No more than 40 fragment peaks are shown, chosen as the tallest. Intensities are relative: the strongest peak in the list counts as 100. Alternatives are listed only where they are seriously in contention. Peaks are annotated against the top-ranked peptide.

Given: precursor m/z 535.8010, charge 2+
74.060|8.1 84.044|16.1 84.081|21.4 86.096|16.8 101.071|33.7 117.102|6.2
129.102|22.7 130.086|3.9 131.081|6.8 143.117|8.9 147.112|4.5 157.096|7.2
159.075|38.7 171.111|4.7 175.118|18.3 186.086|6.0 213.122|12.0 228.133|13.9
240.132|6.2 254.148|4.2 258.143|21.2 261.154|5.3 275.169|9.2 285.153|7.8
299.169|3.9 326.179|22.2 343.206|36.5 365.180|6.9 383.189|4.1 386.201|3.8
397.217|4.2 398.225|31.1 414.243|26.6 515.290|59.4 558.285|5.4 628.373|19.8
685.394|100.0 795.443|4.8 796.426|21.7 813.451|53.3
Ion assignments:
m/z 175.118: y(1)
m/z 343.206: y(3)
m/z 414.243: y(4)
m/z 515.290: y(5)
m/z 628.373: y(6)
m/z 685.394: y(7)
m/z 813.451: y(8)
m/z 159.075: b(2)
m/z 258.143: b(3)
m/z 386.201: b(4)
m/z 326.179: y(3)-17
m/z 397.217: y(4)-17
m/z 795.443: y(8)-18
m/z 796.426: y(8)-17
m/z 398.225: y(8)-18(2+)
m/z 240.132: b(3)-18
m/z 74.060: a(1)
m/z 131.081: a(2)
m/z 129.102: internal GV-28
m/z 143.117: internal GL-28
m/z 157.096: internal GV
m/z 171.111: internal GL
m/z 186.086: internal QG
m/z 228.133: internal VQ
m/z 285.153: internal GVQ
m/z 299.169: internal QGL
m/z 84.044: imm Q-17
m/z 86.096: imm L/I
m/z 101.071: imm Q
First choice: TGVQGLTAPAR
Confidence in the match: 99%
Next best: none
Monoisotopic mass: 1069.5880 Da; Intensity explained: 88%; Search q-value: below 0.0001; From protein: Calcineurin-like phosphoesterase domain-containing protein (PHATRDRAFT_48680, B7G833); Species: Phaeodactylum tricornutum; Observed mass: 1069.587 Da; Residues the ladder does not order: T1-G2, P9-A10

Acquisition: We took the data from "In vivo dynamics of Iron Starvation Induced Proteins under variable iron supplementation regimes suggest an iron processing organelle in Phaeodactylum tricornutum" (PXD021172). Organism(s): Phaeodactylum tricornutum. Experimental condition: material: cells. The proteins underwent trypsin digestion. The peptides were measured on Q Exactive Plus.